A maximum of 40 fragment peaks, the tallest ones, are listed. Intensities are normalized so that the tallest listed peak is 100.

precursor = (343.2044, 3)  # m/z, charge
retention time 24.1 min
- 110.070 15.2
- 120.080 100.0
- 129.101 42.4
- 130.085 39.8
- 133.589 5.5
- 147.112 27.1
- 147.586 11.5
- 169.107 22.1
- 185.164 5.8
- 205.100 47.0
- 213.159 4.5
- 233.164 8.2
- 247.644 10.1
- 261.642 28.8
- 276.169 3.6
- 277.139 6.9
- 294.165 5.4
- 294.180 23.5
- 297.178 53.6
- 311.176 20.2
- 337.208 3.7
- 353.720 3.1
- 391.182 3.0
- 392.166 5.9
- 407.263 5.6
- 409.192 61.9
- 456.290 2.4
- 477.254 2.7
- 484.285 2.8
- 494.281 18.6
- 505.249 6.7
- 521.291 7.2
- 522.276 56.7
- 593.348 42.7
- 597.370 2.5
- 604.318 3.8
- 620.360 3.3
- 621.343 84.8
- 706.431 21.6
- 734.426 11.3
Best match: HRDIVIFK, 99%
Chemical formula: C48H78N14O11 | Error: -5.9 ppm | Explained intensity: 85% | Bonds covered: 6 of 7 | Precursor neutral mass: 1026.591 Da | Order not shown by the fragments: H1-R2
Peak assignments: 120.080: immonium F, 621.343: b5, 409.192: b3, 522.276: b4, 205.100: b3^2+, 593.348: a5, 129.101: y1-H2O, 130.085: y1-NH3, 261.642: b4^2+, 147.112: y1, 294.180: y2, 706.431: a6, 311.176: b5^2+, 494.281: a4, 110.070: immonium H, 147.586: b2^2+, 734.426: b6, 277.139: b2-NH3, 505.249: b4-NH3, 392.166: b3-NH3, 185.164: internal-IV-CO, 407.263: y3, 294.165: b2, 213.159: internal-IV, 604.318: b5-NH3, 276.169: y2-H2O, 391.182: b3-H2O, 484.285: internal-RDIV

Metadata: Sample origin: Flavobacterium johnsoniae UW101. Recorded for this sample: strain: UW101; material: soluble fraction; extract: SDS-PAGE gel bands, trypsin digest. Proteolysis was carried out with trypsin. Recorded on Orbitrap Fusion Lumos.